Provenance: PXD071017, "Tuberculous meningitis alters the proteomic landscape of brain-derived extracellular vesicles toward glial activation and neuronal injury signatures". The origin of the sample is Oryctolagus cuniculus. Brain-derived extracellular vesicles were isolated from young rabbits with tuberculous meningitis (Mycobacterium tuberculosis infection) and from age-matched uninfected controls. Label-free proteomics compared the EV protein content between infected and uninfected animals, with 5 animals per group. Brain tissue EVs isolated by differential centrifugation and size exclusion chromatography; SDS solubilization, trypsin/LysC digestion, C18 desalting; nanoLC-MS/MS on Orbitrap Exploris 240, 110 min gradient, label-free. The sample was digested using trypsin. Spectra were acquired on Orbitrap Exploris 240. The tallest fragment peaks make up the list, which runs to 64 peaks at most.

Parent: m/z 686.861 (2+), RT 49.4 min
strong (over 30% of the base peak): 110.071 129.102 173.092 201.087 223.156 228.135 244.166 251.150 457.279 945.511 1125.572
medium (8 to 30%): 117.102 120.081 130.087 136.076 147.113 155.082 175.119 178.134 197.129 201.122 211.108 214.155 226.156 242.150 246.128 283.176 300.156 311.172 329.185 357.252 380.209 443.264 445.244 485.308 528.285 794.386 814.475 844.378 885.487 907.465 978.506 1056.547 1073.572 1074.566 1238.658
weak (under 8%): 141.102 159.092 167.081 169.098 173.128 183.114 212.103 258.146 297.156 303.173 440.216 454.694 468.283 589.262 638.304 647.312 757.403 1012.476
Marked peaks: 129.102: y1-H2O+; 130.087: y1-NH3+; 147.113: y1+; 173.092: a2+; 201.087: b2+; 226.156: y2-H2O+; 244.166: y2+; 300.156: b3+; 311.172: internal-SIQ-H2O; 329.185: internal-SIQ; 357.252: y3+; 468.283: y4-NH3+; 485.308: y4+; 528.285: y9-H2O++; 814.475: y7+; 945.511: y8+; 1056.547: y9-NH3+; 1073.572: y9+; 1074.566: y9+ iso1
Match: AEVQMESIQLPK
Confidence in the match: 99%
Chemical formula: C59H101N15O20S
Calculated mass: 1371.7068 Da
Share of listed intensity explained: 38%
Protein: Microtubule-associated protein (MAP2, A0A5F9CBQ4)
Position in protein: 1197-1208
Precursor neutral mass: 1371.707 Da
Residues whose order the peaks leave open: A1-E2, E6-I8